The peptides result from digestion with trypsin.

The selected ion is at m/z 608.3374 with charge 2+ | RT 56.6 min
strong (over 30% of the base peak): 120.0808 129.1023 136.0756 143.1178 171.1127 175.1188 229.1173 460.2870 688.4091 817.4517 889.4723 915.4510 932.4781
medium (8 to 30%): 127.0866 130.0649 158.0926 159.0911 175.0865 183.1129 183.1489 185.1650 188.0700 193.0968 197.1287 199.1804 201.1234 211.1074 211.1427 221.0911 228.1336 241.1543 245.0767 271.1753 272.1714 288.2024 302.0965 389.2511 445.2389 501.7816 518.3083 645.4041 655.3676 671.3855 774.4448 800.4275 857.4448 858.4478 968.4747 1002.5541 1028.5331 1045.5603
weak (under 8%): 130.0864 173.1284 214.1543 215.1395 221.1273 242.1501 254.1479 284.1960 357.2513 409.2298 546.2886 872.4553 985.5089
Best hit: GLIDEGK[+43.0058]ATLR (fairly confident, 90%)
Modifications: carbamylation on K7; Formula: C51H90N16O18; Precursor error: -1.4 ppm; Explained intensity: 51%; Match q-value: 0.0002; Taxon: Salpingoeca rosetta; Neutral mass: 1214.660 Da
Fragment annotation:
175.1188: y1 +R
288.2024: y2 +L
389.2511: y3 +T
460.2870: y4 +A
688.4091: y6 +GK[+43.0058]
817.4517: y7 +E
409.2298: y7++
932.4781: y8 +D
1045.5603: y9 +I
171.1127: b2 +GL
284.1960: b3 +I
158.0926: y1-NH3
271.1753: y2-NH3
671.3855: y6-NH3
800.4275: y7-NH3
915.4510: y8-NH3
1028.5331: y9-NH3
143.1178: a2
197.1287: TL-H2O internal
201.1234: ID-CO internal
215.1395: TL internal
229.1173: ID internal
245.0767: DE internal
302.0965: DEG internal